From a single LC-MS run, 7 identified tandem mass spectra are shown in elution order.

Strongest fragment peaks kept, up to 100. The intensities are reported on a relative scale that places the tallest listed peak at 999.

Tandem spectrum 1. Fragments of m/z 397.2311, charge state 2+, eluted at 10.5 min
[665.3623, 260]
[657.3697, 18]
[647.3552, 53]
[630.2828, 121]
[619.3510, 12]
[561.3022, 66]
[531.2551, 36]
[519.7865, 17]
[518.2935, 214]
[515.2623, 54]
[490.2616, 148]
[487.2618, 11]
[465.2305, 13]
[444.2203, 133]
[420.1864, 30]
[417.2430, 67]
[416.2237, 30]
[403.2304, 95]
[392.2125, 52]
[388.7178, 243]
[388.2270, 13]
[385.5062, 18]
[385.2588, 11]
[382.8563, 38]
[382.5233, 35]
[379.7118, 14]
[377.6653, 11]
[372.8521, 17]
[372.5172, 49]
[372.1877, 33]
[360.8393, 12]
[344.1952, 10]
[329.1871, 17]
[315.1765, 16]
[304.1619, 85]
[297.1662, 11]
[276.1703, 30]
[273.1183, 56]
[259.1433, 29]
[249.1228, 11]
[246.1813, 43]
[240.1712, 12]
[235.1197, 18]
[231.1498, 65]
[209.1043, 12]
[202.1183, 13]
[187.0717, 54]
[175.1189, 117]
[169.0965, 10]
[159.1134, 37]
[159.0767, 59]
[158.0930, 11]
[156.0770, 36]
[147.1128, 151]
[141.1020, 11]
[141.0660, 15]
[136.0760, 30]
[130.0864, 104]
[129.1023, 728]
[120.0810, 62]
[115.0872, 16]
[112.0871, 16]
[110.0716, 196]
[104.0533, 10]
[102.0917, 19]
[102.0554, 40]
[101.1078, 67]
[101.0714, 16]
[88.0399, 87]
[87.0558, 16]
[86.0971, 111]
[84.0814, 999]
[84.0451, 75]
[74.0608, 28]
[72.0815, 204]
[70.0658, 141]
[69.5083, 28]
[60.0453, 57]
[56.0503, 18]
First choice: KFTGNVK [0.98]
Monoisotopic mass: 792.4494 Da
Explained intensity: 59%
Bonds covered: 5 of 6
Precursor neutral mass: 792.448 Da
Marked peaks: 147.1128 -> y1 +K; 246.1813 -> y2 +V; 417.2430 -> y4 +GN; 518.2935 -> y5 +T; 665.3623 -> y6 +F; 276.1703 -> b2 +KF; 647.3552 -> b6; 129.1023 -> y1-18; 130.0864 -> y1-17; 259.1433 -> b2-17; 531.2551 -> b5-17; 315.1765 -> b6-18^2; 101.1078 -> a1; 388.2270 -> precursor-18^2; 388.7178 -> precursor-17^2; 273.1183 -> int TGN; 372.1877 -> int TGNV; 420.1864 -> int FTGN; 72.0815 -> immonium V; 74.0608 -> immonium T; 84.0814 -> immonium K-17; 87.0558 -> immonium N; 120.0810 -> immonium F

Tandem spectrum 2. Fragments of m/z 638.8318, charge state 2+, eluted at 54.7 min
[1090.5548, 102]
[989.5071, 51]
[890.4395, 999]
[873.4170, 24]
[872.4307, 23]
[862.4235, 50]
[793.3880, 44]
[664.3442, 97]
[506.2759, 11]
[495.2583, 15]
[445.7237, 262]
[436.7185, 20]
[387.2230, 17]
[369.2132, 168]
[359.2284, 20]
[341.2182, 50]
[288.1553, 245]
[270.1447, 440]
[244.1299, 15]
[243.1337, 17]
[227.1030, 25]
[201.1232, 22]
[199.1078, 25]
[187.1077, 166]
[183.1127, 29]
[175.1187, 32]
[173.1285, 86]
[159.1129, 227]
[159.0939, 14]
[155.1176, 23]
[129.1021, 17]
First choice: SVTVPEGTSIMR [0.99]
Monoisotopic mass: 1275.6493 Da
Explained intensity: 94%
Bonds covered: 7 of 11
Precursor neutral mass: 1275.649 Da
Marked peaks: 175.1187 -> y1 +R; 506.2759 -> y4 +SIM; 664.3442 -> y6 +GT; 793.3880 -> y7 +E; 890.4395 -> y8 +P; 445.7237 -> y8^2; 989.5071 -> y9 +V; 495.2583 -> y9^2; 1090.5548 -> y10 +T; 187.1077 -> b2 +SV; 288.1553 -> b3 +T; 387.2230 -> b4 +V; 872.4307 -> y8-18; 873.4170 -> y8-17; 436.7185 -> y8-18^2; 270.1447 -> b3-18; 369.2132 -> b4-18; 159.1129 -> a2; 359.2284 -> a4; 173.1285 -> int VT-28; 183.1127 -> int VT-18; 199.1078 -> int PE-28; 201.1232 -> int VT; 227.1030 -> int PE

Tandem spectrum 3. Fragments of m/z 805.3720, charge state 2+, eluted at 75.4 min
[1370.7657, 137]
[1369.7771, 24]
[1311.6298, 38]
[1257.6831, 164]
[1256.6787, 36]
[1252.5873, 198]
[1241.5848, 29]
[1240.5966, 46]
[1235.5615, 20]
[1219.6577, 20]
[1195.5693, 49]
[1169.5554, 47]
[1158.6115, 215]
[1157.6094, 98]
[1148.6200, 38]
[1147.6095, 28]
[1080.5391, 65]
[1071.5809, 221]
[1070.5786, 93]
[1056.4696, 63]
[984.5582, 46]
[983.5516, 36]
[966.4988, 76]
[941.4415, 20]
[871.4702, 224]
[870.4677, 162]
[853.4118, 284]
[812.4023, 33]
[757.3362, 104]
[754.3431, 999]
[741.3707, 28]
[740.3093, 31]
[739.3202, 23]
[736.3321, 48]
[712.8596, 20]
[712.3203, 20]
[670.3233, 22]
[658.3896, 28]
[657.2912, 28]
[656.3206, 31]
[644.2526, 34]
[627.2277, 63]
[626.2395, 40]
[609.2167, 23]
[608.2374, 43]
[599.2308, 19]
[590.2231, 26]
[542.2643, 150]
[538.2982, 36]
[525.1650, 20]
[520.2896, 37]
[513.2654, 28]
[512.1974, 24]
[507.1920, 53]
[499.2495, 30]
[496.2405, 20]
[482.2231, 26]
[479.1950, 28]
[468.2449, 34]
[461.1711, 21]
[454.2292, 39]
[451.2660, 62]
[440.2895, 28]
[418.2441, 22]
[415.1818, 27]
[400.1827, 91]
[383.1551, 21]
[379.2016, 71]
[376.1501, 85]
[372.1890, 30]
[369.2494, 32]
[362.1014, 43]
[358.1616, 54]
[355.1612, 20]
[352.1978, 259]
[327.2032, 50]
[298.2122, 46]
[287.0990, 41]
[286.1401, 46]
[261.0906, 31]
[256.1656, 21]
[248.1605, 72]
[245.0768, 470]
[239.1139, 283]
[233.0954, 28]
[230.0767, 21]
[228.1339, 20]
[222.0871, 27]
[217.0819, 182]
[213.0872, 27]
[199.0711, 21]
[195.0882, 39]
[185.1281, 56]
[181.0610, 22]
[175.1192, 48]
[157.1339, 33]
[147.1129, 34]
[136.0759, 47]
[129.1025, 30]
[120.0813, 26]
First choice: DEIGDNLVPDYMTK [0.99]
Monoisotopic mass: 1608.7341 Da
Explained intensity: 51%
Bonds covered: 12 of 13
Precursor neutral mass: 1608.729 Da
Marked peaks: 147.1129 -> y1 +K; 248.1605 -> y2 +T; 379.2016 -> y3 +M; 542.2643 -> y4 +Y; 657.2912 -> y5 +D; 754.3431 -> y6 +P; 853.4118 -> y7 +V; 966.4988 -> y8 +L; 1080.5391 -> y9 +N; 1195.5693 -> y10 +D; 1252.5873 -> y11 +G; 245.0768 -> b2 +DE; 358.1616 -> b3 +I; 415.1818 -> b4 +G; 644.2526 -> b6 +DN; 757.3362 -> b7 +L; 129.1025 -> y1-18; 736.3321 -> y6-18; 1235.5615 -> y11-17; 512.1974 -> b5-18; 626.2395 -> b6-18; 627.2277 -> b6-17; 739.3202 -> b7-18; 740.3093 -> b7-17; 217.0819 -> a2; 213.0872 -> int PD; 228.1339 -> int NL; 230.0767 -> int DN; 233.0954 -> int MT; 286.1401 -> int IGD; 287.0990 -> int GDN; 327.2032 -> int NLV; 376.1501 -> int PDY; 400.1827 -> int IGDN; 507.1920 -> int PDYM; 608.2374 -> int PDYMT; 136.0759 -> immonium Y

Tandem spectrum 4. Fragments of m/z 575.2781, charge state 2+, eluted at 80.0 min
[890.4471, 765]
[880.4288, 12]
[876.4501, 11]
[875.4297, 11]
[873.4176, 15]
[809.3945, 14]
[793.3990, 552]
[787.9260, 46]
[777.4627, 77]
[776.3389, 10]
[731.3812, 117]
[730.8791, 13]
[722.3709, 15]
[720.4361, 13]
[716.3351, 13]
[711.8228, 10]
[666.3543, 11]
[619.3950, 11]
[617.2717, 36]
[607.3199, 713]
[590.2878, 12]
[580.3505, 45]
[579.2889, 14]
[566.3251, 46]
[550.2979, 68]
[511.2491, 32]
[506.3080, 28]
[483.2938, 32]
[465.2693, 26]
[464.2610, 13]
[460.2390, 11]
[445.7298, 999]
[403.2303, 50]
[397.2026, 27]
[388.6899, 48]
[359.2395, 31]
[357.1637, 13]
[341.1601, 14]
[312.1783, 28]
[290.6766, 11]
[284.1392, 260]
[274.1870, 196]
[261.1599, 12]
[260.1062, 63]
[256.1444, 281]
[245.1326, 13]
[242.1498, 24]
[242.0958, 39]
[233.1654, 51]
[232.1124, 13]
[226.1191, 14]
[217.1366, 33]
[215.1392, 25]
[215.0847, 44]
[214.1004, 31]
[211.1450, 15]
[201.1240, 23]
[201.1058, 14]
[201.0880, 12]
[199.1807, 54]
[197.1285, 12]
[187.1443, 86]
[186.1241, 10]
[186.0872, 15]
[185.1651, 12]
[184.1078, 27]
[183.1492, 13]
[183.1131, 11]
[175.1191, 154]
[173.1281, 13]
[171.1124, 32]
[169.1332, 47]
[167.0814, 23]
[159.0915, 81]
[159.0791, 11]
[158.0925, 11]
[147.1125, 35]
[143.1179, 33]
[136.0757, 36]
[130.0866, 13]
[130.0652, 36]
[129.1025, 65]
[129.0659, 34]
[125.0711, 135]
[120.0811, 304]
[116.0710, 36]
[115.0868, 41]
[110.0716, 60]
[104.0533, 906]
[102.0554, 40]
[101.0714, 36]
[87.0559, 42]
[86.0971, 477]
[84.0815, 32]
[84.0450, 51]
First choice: AGMPWGFEVR [0.99]
Monoisotopic mass: 1148.5437 Da
Explained intensity: 71%
Bonds covered: 8 of 9
Precursor neutral mass: 1148.542 Da
Marked peaks: 175.1191 -> y1 +R; 274.1870 -> y2 +V; 403.2303 -> y3 +E; 550.2979 -> y4 +F; 607.3199 -> y5 +G; 793.3990 -> y6 +W; 397.2026 -> y6^2; 890.4471 -> y7 +P; 445.7298 -> y7^2; 511.2491 -> y8^2 +M; 129.0659 -> b2 +AG; 260.1062 -> b3 +M; 158.0925 -> y1-17; 590.2878 -> y5-17; 388.6899 -> y6-17^2; 873.4176 -> y7-17; 242.0958 -> b3-18; 101.0714 -> a2; 232.1124 -> a3; 256.1444 -> int PW-28; 284.1392 -> int PW; 341.1601 -> int PWG; 617.2717 -> int PWGFE; 716.3351 -> int PWGFEV; 84.0450 -> immonium E-18; 102.0554 -> immonium E; 104.0533 -> immonium M; 120.0811 -> immonium F; 159.0915 -> immonium W

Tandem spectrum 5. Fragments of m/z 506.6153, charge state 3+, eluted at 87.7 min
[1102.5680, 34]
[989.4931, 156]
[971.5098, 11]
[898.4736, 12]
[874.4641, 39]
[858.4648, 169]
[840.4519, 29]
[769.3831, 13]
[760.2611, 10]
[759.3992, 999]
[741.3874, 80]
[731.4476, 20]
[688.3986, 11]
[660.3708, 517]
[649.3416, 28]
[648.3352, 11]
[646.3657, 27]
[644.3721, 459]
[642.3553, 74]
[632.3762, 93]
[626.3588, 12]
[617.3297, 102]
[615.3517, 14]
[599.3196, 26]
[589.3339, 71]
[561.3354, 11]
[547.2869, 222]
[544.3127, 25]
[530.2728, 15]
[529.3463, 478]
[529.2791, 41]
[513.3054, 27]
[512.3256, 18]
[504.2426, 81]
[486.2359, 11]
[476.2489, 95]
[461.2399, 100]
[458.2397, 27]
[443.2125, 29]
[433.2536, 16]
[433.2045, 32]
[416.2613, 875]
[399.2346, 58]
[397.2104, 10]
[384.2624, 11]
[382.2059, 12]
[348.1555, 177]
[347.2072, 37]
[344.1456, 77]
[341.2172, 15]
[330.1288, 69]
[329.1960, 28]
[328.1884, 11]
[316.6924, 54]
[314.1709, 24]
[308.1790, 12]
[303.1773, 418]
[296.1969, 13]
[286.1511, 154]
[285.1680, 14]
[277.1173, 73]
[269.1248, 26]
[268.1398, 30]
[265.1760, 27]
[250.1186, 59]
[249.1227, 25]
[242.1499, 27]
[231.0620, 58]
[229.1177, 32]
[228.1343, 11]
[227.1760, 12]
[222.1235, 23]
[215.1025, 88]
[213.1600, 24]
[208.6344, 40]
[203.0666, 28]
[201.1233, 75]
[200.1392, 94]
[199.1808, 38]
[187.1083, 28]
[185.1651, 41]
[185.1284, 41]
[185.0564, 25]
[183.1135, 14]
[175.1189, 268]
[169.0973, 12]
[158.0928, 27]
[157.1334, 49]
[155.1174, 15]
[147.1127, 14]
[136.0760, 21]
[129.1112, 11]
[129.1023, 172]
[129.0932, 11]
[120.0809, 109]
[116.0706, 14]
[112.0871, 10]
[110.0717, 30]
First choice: AKFEALVDDLIQR [0.99]
Monoisotopic mass: 1516.8249 Da
Explained intensity: 85%
Bonds covered: 11 of 12
Precursor neutral mass: 1516.824 Da
Marked peaks: 175.1189 -> y1 +R; 303.1773 -> y2 +Q; 416.2613 -> y3 +I; 208.6344 -> y3^2; 529.3463 -> y4 +L; 265.1760 -> y4^2; 644.3721 -> y5 +D; 759.3992 -> y6 +D; 858.4648 -> y7 +V; 200.1392 -> b2 +AK; 347.2072 -> b3 +F; 476.2489 -> b4 +E; 547.2869 -> b5 +A; 660.3708 -> b6 +L; 874.4641 -> b8 +VD; 989.4931 -> b9 +D; 1102.5680 -> b10 +L; 158.0928 -> y1-17; 285.1680 -> y2-18; 286.1511 -> y2-17; 399.2346 -> y3-17; 626.3588 -> y5-18; 741.3874 -> y6-18; 840.4519 -> y7-18; 183.1135 -> b2-17; 329.1960 -> b3-18; 458.2397 -> b4-18; 529.2791 -> b5-18; 642.3553 -> b6-18; 632.3762 -> a6; 157.1334 -> int AL-28; 185.1284 -> int AL; 185.1651 -> int LV-28; 187.1083 -> int VD-28; 199.1808 -> int LI-28; 201.1233 -> int DL-28; 203.0666 -> int DD-28; 213.1600 -> int LV; 215.1025 -> int VD; 227.1760 -> int LI; 229.1177 -> int DL; 231.0620 -> int DD; 242.1499 -> int IQ; 249.1227 -> int FE-28; 277.1173 -> int FE; 314.1709 -> int EAL; 328.1884 -> int LVD; 330.1288 -> int VDD; 344.1456 -> int DDL; 348.1555 -> int FEA; 443.2125 -> int LVDD; 461.2399 -> int FEAL; 112.0871 -> immonium R-17; 120.0809 -> immonium F

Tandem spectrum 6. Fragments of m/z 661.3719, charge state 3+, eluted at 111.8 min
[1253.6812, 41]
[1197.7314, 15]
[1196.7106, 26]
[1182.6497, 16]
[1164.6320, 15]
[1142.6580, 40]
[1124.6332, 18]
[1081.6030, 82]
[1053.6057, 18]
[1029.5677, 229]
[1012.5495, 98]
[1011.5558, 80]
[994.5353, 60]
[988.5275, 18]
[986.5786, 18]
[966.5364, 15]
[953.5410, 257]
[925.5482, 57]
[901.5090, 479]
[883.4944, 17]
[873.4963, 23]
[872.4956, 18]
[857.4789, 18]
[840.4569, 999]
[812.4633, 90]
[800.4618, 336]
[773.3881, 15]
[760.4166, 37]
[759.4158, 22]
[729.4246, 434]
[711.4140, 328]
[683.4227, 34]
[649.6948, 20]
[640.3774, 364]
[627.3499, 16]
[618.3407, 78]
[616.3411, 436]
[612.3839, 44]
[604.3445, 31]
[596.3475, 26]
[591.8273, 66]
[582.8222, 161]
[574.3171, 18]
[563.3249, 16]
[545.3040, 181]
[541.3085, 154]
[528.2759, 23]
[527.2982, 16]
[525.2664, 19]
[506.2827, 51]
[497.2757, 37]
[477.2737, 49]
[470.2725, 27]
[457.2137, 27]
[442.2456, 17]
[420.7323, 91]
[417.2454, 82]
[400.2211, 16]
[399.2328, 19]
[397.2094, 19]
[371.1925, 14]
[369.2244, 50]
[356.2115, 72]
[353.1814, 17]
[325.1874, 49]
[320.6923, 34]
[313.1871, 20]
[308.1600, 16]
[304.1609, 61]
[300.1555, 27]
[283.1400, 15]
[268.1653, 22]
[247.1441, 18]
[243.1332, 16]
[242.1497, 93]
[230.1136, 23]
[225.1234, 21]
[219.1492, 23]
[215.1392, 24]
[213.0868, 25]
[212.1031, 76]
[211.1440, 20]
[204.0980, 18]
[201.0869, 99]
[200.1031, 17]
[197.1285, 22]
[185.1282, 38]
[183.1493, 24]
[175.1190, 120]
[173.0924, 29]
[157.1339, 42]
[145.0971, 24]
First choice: RLEAAVAELQTALAQLER [0.99]
Monoisotopic mass: 1981.0956 Da
Explained intensity: 88%
Bonds covered: 15 of 17
Precursor neutral mass: 1981.094 Da
Marked peaks: 175.1190 -> y1 +R; 304.1609 -> y2 +E; 417.2454 -> y3 +L; 545.3040 -> y4 +Q; 616.3411 -> y5 +A; 729.4246 -> y6 +L; 800.4618 -> y7 +A; 901.5090 -> y8 +T; 1029.5677 -> y9 +Q; 1142.6580 -> y10 +L; 399.2328 -> b3 +RLE; 470.2725 -> b4 +A; 541.3085 -> b5 +A; 640.3774 -> b6 +V; 320.6923 -> b6^2; 711.4140 -> b7 +A; 356.2115 -> b7^2; 840.4569 -> b8 +E; 420.7323 -> b8^2; 953.5410 -> b9 +L; 477.2737 -> b9^2; 1081.6030 -> b10 +Q; 1182.6497 -> b11 +T; 591.8273 -> b11^2; 1253.6812 -> b12 +A; 627.3499 -> b12^2; 400.2211 -> y3-17; 527.2982 -> y4-18; 528.2759 -> y4-17; 883.4944 -> y8-18; 1011.5558 -> y9-18; 1012.5495 -> y9-17; 506.2827 -> y9-18^2; 1124.6332 -> y10-18; 1164.6320 -> b11-18; 582.8222 -> b11-18^2; 618.3407 -> b12-18^2; 612.3839 -> a6; 683.4227 -> a7; 812.4633 -> a8; 925.5482 -> a9; 1053.6057 -> a10; 145.0971 -> int TA-28; 173.0924 -> int TA; 200.1031 -> int AQ; 201.0869 -> int EA; 212.1031 -> int QT-18; 215.1392 -> int LE-28; 225.1234 -> int LE-18; 230.1136 -> int QT; 242.1497 -> int LQ; 243.1332 -> int LE; 300.1555 -> int VAE; 313.1871 -> int LAQ; 353.1814 -> int ELQ-18; 371.1925 -> int ELQ
Probably co-isolated: AINDAVSIPIIIYNIPPR/3 at m/z 660.38, with 185.1282 -> b2; 369.2244 -> y3; 596.3475 -> y5; 759.4158 -> y6; 872.4956 -> y7

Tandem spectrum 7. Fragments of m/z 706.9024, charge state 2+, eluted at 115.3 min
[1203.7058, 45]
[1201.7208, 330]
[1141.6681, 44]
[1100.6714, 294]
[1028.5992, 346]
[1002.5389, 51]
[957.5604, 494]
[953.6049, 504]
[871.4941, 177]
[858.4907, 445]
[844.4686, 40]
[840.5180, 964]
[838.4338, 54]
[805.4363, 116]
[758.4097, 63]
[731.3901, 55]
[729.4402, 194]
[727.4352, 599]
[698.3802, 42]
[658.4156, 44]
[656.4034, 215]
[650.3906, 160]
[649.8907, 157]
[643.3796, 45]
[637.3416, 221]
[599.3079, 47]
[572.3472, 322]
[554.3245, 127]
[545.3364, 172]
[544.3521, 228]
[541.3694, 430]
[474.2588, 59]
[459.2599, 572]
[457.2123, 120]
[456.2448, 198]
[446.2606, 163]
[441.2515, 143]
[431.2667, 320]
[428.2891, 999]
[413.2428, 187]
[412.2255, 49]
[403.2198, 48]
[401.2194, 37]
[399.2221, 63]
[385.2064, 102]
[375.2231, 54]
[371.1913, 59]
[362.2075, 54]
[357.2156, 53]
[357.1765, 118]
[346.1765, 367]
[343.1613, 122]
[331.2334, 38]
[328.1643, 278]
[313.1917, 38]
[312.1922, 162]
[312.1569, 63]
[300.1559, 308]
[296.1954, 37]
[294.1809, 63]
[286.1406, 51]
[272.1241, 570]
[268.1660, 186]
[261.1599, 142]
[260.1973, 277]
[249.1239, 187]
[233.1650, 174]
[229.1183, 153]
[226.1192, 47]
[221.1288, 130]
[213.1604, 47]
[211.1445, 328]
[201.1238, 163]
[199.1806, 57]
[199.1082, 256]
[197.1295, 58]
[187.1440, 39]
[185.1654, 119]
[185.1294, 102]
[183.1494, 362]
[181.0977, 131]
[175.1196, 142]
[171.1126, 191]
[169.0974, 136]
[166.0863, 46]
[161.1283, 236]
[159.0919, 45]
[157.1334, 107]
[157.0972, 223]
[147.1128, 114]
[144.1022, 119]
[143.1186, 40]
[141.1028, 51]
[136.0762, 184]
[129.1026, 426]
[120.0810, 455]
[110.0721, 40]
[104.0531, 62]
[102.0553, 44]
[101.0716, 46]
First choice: GVDLAVEAIVADLK [0.99]
Monoisotopic mass: 1411.7922 Da
Explained intensity: 22%
Bonds covered: 10 of 13
Precursor neutral mass: 1411.790 Da
Marked peaks: 147.1128 -> y1 +K; 260.1973 -> y2 +L; 375.2231 -> y3 +D; 446.2606 -> y4 +A; 658.4156 -> y6 +IV; 858.4907 -> y8 +EA; 957.5604 -> y9 +V; 1028.5992 -> y10 +A; 157.0972 -> b2 +GV; 272.1241 -> b3 +D; 385.2064 -> b4 +L; 456.2448 -> b5 +A; 357.2156 -> y3-18; 129.1026 -> a2; 286.1406 -> int VAD; 300.1559 -> int DLA; 371.1913 -> int AVEA; 399.2221 -> int VDLA; 102.0553 -> immonium E

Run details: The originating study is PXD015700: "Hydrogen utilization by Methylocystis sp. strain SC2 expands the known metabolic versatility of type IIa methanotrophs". The sample was obtained from Methylocystis hydrogenophila. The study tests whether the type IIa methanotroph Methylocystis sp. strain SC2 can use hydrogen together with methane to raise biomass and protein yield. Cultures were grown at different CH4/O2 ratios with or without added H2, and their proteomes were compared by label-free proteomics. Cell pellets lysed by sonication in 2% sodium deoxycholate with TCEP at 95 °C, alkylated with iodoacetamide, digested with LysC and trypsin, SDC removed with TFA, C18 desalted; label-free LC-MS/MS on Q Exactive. Proteolysis: trypsin. These spectra were measured on Q Exactive.